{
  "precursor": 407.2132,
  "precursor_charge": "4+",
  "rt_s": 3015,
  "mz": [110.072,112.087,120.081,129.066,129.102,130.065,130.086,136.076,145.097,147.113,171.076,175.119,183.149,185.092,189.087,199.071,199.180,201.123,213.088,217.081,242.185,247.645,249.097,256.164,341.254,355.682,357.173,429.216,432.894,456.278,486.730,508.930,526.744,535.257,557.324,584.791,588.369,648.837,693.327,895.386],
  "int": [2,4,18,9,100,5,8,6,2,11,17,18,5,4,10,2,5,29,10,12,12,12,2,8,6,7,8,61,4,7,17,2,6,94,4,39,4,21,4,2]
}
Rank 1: TDIKVPDFSEYRR
Confidence: almost certain
Elemental formula: C72H112N20O23 | Precursor error: +1.7 ppm | Intensity explained: 65% | Bonds covered: 10 of 12 | Measured neutral mass: 1624.824 Da | Order taken from the database: S9-E10, Y11-R12
Fragment matches: 112.087 -> Imm-R-NH3; 120.081 -> Imm-F; 136.076 -> Imm-Y; 175.119 -> y1; 185.092 -> internal PD-CO; 189.087 -> a2; 199.071 -> b2-H2O; 213.088 -> internal PD; 217.081 -> b2; 242.185 -> internal IK; 247.645 -> y3++; 341.254 -> internal IKV; 355.682 -> y5++; 357.173 -> y8+++; 429.216 -> y6++; 432.894 -> y10+++; 456.278 -> internal DIKV; 486.730 -> y7++; 508.930 -> y12+++; 526.744 -> y8-NH3++; 535.257 -> y8++; 557.324 -> b5; 584.791 -> y9++; 648.837 -> y10++; 693.327 -> y5-NH3

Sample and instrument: The sample was sourced from Homo sapiens. Fragmented by HCD.